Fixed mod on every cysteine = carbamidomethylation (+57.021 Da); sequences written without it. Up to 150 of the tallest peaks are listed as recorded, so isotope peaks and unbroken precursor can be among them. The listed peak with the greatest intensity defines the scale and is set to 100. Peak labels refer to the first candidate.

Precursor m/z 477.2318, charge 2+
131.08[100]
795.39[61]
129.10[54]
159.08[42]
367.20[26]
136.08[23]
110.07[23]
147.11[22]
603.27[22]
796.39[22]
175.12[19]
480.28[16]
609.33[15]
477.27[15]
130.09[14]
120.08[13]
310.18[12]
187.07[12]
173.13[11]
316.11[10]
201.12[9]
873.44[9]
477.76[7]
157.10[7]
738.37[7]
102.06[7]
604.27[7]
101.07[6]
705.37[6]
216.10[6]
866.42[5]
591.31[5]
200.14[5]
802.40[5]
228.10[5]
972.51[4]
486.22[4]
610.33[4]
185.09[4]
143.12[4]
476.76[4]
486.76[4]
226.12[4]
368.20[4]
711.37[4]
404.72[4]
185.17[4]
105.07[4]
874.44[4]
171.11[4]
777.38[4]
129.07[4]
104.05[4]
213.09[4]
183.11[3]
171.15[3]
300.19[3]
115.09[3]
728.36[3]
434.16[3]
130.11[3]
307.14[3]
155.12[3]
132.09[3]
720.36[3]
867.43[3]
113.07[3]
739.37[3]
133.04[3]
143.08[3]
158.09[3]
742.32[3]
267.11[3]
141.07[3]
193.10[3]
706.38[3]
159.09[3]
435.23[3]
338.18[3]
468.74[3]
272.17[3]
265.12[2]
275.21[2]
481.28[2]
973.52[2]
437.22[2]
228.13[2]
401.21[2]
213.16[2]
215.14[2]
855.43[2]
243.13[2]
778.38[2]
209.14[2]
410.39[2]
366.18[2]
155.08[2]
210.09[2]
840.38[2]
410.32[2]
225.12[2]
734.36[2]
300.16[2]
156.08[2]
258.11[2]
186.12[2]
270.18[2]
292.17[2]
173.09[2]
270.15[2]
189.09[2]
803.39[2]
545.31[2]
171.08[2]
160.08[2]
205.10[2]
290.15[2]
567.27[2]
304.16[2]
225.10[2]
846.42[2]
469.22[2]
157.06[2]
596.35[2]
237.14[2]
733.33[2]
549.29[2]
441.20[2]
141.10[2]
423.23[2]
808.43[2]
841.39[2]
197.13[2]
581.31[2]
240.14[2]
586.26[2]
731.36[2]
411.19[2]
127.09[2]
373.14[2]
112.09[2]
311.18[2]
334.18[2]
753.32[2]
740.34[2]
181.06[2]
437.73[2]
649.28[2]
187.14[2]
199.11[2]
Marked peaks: 147.11 -> y1 +K, 310.18 -> y2 +Y, 367.20 -> y3 +G, 480.28 -> y4 +L, 609.33 -> y5 +E, 738.37 -> y6 +E, 795.39 -> y7 +G, 866.42 -> y8 +A, 159.08 -> b2 +SA, 216.10 -> b3 +G, 129.10 -> y1-H2O, 130.09 -> y1-NH3, 292.17 -> y2-H2O, 591.31 -> y5-H2O, 720.36 -> y6-H2O, 777.38 -> y7-H2O, 141.07 -> b2-H2O, 131.08 -> a2, 101.07 -> int. AG-CO, 129.07 -> int. AG, 143.12 -> int. LG-CO, 171.11 -> int. LG, 187.07 -> int. GE, 215.14 -> int. EL-CO, 225.12 -> int. EL-H2O, 243.13 -> int. EL, 258.11 -> int. AGE, 300.16 -> int. ELG, 316.11 -> int. GEE, 334.18 -> int. LGY, 102.06 -> imm E, 136.08 -> imm Y, 130.11 -> y1-H2O isotope, 132.09 -> a2 isotope, 160.08 -> b2 isotope, 368.20 -> y3 isotope, 481.28 -> y4 isotope, 610.33 -> y5 isotope, 739.37 -> y6 isotope, 778.38 -> y7-H2O isotope, 796.39 -> y7 isotope, 867.43 -> y8 isotope
Putative peptide: SAGEELGYK
Confidence in the match: 0.99
Other contenders: none found
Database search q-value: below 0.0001 | Residues whose order the peaks leave open: none

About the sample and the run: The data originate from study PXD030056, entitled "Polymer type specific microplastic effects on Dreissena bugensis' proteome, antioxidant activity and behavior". Organism of origin: Dreissena rostriformis bugensis. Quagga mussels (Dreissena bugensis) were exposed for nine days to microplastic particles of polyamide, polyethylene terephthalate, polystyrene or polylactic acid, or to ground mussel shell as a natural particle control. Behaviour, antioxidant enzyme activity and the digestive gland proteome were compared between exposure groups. Recorded for this sample: material: digestive gland. Proteins were proteolysed with trypsin. MS used: Q Exactive HF-X.